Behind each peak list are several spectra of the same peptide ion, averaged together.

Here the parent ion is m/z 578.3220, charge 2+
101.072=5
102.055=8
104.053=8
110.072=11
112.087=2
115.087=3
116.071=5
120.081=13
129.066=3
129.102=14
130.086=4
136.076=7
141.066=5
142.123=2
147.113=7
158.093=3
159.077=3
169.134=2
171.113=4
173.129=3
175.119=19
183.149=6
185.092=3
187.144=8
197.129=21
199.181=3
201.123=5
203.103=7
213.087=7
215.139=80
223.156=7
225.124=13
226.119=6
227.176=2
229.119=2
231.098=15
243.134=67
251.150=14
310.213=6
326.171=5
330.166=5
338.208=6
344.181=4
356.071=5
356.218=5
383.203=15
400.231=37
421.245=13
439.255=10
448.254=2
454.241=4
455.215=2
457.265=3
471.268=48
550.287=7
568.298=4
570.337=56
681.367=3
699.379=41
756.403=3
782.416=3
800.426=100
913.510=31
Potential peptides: {"ELITEVAPQR": "confident, 99%"}
Mods: none; Chemical formula: C50H86N14O17; Calculated monoisotopic mass: 1154.6295 Da; Share of listed intensity explained: 77%; Bond coverage: 7 of 9; Residues whose order the peaks leave open: E1-L2, P8-Q9
Peak labels: 175.12 is y(1), 400.23 is y(3), 471.27 is y(4), 570.34 is y(5), 699.38 is y(6), 800.43 is y(7), 913.51 is y(8), 243.13 is b(2), 356.22 is b(3), 457.27 is b(4), 158.09 is y(1)-NH3, 383.20 is y(3)-NH3, 454.24 is y(4)-NH3, 681.37 is y(6)-H2O, 782.42 is y(7)-H2O, 448.25 is y(8)-H2O++, 225.12 is b(2)-H2O, 338.21 is b(3)-H2O, 439.26 is b(4)-H2O, 568.30 is b(5)-H2O, 102.06 is a(1), 215.14 is a(2), 171.11 is int VA, 199.18 is int LI-CO, 201.12 is int EV-CO, 203.10 is int TE-CO, 213.09 is int TE-H2O, 226.12 is int PQ, 227.18 is int LI, 229.12 is int EV, 231.10 is int TE, 326.17 is int ITE-H2O, 330.17 is int TEV, 344.18 is int ITE, 101.07 is imm Q, 112.09 is imm R-NH3

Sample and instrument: organism=Escherichia coli. MS/MS fragmentation: HCD.